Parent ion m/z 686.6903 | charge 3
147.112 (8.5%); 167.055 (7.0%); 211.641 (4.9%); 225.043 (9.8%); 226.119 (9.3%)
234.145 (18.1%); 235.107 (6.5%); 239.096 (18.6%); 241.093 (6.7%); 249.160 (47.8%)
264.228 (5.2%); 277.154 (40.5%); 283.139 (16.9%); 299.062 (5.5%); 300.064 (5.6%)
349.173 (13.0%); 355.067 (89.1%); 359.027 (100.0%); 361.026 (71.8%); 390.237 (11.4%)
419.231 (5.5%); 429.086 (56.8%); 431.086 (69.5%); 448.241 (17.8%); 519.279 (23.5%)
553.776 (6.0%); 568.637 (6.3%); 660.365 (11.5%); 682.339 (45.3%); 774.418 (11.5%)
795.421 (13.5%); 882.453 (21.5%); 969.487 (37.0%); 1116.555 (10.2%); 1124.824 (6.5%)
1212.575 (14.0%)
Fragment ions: y1 +K = 147.112 | y2 +S = 234.145 | y3 +D = 349.173 | y4 +V = 448.241 | y5 +A = 519.279 | y6 +Y = 682.339 | y7 +I = 795.421 | y8 +S = 882.453 | y9 +S = 969.487 | y10 +F = 1116.555 | b2 +IY = 277.154 | b3 +L = 390.237 | b6 +AAQ = 660.365 | a2 = 249.160 | int. QGP = 283.139 | int. YLAA = 419.231
Possible sequences: {"IYLAAQGPQFSSIYAVDSK": "high"}
Elemental formula: C95H144N22O29
Calculated mass: 2057.0470 Da
Error: +1.0 ppm
Share of listed intensity explained: 40%
Bonds covered: 13 of 18
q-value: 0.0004
From protein: Outer membrane protein assembly factor BamB, contains PQQ-like beta-propeller repeat (SAMN05444388_10182, A0A1M6RVF6)
Protein's organism: Flavobacterium johnsoniae
Order not fixed by the main ion series: I1-Y2, A4-Q6, G7-Q9

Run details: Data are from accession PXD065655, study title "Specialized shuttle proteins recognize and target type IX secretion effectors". The origin of the sample is Flavobacterium johnsoniae. Sample conditions: strain: CJ1827 (streptomycin-resistant derivative of ATCC 17061); material: cell lysate; medium: Casitone Yeast Extract (CYE); extract: anti-GFP co-immunoprecipitation after DSSO cross-linking. Cleaved with trypsin. The spectra were recorded on Q Exactive Plus. Charge deconvolution was applied to those fragments whose charge was readable.